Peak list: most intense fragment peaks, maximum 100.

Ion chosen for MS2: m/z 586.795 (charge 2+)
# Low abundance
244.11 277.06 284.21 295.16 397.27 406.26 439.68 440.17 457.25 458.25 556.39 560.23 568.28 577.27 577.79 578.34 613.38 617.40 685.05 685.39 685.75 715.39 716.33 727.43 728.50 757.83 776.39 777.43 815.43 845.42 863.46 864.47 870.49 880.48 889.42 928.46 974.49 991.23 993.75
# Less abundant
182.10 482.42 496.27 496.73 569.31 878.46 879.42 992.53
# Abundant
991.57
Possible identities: {"KNTLEEYIY": "98%"}
Calculated mass: 1171.5761 Da | Cleavages seen: 4 of 8 | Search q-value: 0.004 | Organism: Saccharomyces cerevisiae | Precursor neutral mass: 1171.575 Da | Cleavage: one end was not made by the enzyme
Peaks accounted for: b8+ (991.57); b8+ isotope (992.53); b8++ (496.27); b7+ (878.46); y1+ (182.10); b5-NH3+ or y4-H2O+ (569.31); b7+ isotope (879.42); p-H2O++ (577.79); b6+ (715.39); b5-H2O+ (568.28); y2+ (295.16); b7++ (439.68); y3+ (458.25); b4+ (457.25)

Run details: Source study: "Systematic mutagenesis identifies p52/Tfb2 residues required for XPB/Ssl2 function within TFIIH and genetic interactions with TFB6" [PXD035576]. Sample organism: Saccharomyces cerevisiae. Experimental condition: material: Rad3-protein A immunoprecipitate (TFIIH) from whole-cell extract; medium: CSM minus leucine; extract: IgG pull-down, TEV elution, trypsin digest. For digestion, trypsin was used. The instrument in this experiment was Orbitrap Eclipse. Low-resolution MS/MS; allow 0.5 m/z on fragment masses.